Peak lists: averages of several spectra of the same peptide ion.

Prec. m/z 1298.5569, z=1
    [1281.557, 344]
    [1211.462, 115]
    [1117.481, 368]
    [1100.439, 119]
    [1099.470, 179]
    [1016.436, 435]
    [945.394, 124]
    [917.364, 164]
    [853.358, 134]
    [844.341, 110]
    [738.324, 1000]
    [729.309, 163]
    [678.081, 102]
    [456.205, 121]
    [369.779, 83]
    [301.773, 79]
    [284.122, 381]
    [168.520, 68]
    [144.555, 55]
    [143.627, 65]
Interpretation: VTNMDPADTATY - secure
PTMs: none
Calculated mass: 1297.5496 Da
Explained intensity: 83%
Fragment annotation:
mz,ion
738.32,y7
853.36,y8
729.31,b7
844.34,b8
945.39,b9
1016.44,b10
1117.48,b11
1099.47,b11-H2O
1100.44,b11-NH3
1281.56,p-NH3
284.12,int. DPA
456.21,int. PADTA

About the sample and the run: Fragmentation | HCD.